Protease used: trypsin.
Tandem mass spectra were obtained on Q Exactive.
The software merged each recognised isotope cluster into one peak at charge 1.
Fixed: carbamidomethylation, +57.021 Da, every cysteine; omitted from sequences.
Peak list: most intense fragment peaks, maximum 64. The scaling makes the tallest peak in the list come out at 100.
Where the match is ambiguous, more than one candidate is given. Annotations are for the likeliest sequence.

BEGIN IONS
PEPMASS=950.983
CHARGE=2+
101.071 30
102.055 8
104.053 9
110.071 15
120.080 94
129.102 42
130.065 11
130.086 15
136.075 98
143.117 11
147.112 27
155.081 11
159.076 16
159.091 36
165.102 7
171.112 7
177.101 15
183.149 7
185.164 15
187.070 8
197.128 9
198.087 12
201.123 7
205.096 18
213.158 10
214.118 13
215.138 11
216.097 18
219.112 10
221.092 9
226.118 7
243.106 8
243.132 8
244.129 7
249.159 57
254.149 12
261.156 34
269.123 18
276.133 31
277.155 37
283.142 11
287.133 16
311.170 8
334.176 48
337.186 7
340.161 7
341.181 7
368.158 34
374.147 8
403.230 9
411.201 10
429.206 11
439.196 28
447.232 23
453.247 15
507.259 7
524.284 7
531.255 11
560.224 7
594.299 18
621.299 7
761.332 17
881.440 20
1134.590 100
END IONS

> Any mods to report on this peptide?
The answer is no.

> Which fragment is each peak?
m/z 147.112: y1 +K
m/z 261.156: y2 +N
m/z 447.232: y3 +W
m/z 594.299: y4 +F
m/z 881.440: y7 +SSL
m/z 1134.590: y10 +PGV
m/z 277.155: b2 +IY
m/z 334.176: b3 +G
m/z 129.102: y1-H2O
m/z 130.086: y1-NH3
m/z 244.129: y2-NH3
m/z 621.299: b6-H2O
m/z 249.159: a2
m/z 155.081: internal-PG
m/z 159.076: internal-AS
m/z 177.101: internal-GF-CO
m/z 198.087: internal-SQ-H2O
m/z 201.123: internal-SL
m/z 205.096: internal-GF
m/z 216.097: internal-SQ
m/z 219.112: internal-FA
m/z 221.092: internal-YG
m/z 226.118: internal-QP
m/z 254.149: internal-PGV
m/z 269.123: internal-ASQ-H2O
m/z 276.133: internal-GFA
m/z 287.133: internal-ASQ
m/z 341.181: internal-PGVS
m/z 368.158: internal-YGF
m/z 439.196: internal-YGFA
m/z 101.071: immonium Q
m/z 120.080: immonium F
m/z 136.075: immonium Y
m/z 159.091: immonium W

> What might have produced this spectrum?
IYGFASQPGVSSLFWNK
Confidence in the match: near certain, 99%
Runners-up: nothing close

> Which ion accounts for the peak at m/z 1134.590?
m/z 1134.590, ion y10, the last 10 residues (PGVSSLFWNK), charge 1+.